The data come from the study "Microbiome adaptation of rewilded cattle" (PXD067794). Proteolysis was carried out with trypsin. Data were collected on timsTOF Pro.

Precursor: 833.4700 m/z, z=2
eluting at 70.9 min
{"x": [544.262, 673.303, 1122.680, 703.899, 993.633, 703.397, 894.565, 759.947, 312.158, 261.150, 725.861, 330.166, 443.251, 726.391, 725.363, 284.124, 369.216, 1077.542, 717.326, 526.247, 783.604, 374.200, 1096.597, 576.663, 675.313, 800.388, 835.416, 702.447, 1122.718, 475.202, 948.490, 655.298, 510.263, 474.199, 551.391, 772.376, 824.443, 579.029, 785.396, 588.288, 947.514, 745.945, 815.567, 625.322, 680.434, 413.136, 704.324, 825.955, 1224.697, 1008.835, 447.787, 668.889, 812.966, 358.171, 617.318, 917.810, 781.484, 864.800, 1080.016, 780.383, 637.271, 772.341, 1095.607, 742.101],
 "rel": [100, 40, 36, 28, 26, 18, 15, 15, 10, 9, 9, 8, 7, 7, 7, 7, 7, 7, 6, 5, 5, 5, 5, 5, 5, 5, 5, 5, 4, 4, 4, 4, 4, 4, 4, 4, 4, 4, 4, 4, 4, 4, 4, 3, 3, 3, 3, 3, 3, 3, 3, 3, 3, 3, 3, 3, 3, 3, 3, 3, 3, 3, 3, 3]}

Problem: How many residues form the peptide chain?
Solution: Residues: 15.

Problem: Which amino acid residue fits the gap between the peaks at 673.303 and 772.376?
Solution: Taking the difference yields 99.073, in agreement with valine (V), residue mass 99.068.

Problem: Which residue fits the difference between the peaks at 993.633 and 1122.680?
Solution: The difference is 129.047, which corresponds to glutamate (E), residue mass 129.043.

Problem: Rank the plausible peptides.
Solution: DTIIKPLLVEPEGLE 0.99

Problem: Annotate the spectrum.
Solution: {"y5+": 544.262, "y6+": 673.303, "y7+": 772.376, "y10+": 1095.607, "y12++": 668.889, "b3+": 330.166, "b4+": 443.251, "b7+": 781.484, "b8+": 894.565, "b8++": 447.787, "b9+": 993.633, "b10+": 1122.680, "b13++": 703.397, "b14++": 759.947, "y5-H2O+": 526.247, "y6-H2O+": 655.298, "b3-H2O+": 312.158, "internal PEG": 284.124, "b13++ isotope": 703.899}

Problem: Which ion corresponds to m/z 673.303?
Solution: It is y6+ at m/z 673.303: the last 6 residues (EPEGLE), charge 1+.

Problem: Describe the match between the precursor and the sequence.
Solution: Taking 833.4691 as the calculated m/z, the error equals +1.1 ppm.

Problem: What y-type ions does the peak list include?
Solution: y5, y6, y7, y10 and y12.

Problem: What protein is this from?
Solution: Alpha-2-macroglobulin (A2M, Q7SIH1), residues 898 to 912.